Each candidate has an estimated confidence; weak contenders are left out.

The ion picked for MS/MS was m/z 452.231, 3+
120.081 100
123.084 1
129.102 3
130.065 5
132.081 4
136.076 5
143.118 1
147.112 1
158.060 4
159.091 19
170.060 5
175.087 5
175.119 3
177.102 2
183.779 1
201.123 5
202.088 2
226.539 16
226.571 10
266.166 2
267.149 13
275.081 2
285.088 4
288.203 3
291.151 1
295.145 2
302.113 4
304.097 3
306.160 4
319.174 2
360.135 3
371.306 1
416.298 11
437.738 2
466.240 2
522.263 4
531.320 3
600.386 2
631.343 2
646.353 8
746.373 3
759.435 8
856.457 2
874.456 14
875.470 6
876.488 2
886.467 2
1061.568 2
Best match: FFWDIDDIRK
Confidence: very strong, 99%
Other possibilities: n/a
Formula: C65H91N15O17 | Bond coverage: 7 of 9 | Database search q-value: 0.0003 | Organism: Fervidobacterium changbaicum | Termini: one end was not made by the enzyme | Stretches of unproven order: I8-R9
Identified fragments: immonium F at 120.08 | y1-H2O+ at 129.10 | y1+ at 147.11 | immonium W at 159.09 | y4++ at 266.17 | a2+ at 267.15 | b2+ at 295.15 | internal-WD at 302.11 | y3+ at 416.30 | y7++ at 437.74 | y8-NH3++ at 522.26 | y4+ at 531.32 | y5+ at 646.35 | y6+ at 759.44 | y7-H2O+ at 856.46 | y7+ at 874.46

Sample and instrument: The sample under study is from Fervidobacterium changbaicum. The sample: strain: CBS-1; genome: CP026721. The protein sample was treated with trypsin for digestion. Instrument of acquisition: Orbitrap Exploris 480.